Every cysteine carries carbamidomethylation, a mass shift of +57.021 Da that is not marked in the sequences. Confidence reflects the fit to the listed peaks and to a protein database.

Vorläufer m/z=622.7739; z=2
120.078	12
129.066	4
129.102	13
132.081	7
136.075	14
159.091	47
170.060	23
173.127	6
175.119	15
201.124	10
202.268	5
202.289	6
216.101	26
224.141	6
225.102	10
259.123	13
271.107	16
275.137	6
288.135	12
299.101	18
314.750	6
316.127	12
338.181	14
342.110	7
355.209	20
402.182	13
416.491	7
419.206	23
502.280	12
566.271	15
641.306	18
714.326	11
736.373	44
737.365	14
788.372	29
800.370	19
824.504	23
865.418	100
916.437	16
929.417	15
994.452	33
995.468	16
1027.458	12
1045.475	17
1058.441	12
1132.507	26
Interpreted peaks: y1 +R 175.119 | y3 +PM(ox) 419.206 | y4 +F 566.271 | y6 +SF 800.370 | y7 +E 929.417 | y8 +E 1058.441 | b2 +WE 316.127 | y3-CH4SO 355.209 | y3-NH3 402.182 | y6-CH4SO 736.373 | y7-CH4SO 865.418 | y8-CH4SO 994.452 | a2 288.135 | immonium F 120.078 | immonium W 159.091
Likeliest peptide: WEESFFPM(ox)R
P(correct): 99%
Modifications: oxidation on M8 | Elemental formula: C58H77N13O16S | Precursor mass error: +0.0 ppm | Backbone bonds with an ion: 6 of 8 | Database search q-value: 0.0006 | Source protein: Dynein heavy chain linker domain-containing protein (g.36593, A0A1B6EJZ7) | Location: 702-710

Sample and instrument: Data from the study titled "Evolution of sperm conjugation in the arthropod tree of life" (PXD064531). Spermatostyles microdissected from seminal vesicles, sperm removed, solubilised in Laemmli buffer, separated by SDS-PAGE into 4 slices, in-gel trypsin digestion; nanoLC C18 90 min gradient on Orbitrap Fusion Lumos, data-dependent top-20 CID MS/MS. Protease used: trypsin. Acquired on Orbitrap Fusion Lumos.